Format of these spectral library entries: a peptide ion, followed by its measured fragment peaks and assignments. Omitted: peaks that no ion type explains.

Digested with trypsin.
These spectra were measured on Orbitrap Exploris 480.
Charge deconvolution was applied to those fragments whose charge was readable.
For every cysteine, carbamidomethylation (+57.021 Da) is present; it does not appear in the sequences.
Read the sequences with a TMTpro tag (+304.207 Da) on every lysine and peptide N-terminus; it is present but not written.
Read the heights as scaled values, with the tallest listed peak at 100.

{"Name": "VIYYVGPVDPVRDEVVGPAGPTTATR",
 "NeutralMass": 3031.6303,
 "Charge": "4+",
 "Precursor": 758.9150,
 "masses": [136.075, 305.213, 404.282, 517.366, 549.296, 646.350, 680.428, 703.373, 774.408, 843.492, 871.461, 928.482, 942.556, 1722.905, 2006.079, 2034.056, 2091.077],
 "heights": [64, 21, 21, 33, 11, 41, 100, 46, 25, 58, 35, 50, 15, 95, 32, 35, 67],
 "label": ["immonium Y", "intact tag", "b1", "b2", "y5", "y6", "b3", "y7", "y8", "b4", "y9", "y10", "b5", "y17", "b15", "y20", "y21"]}
Reliability: 99%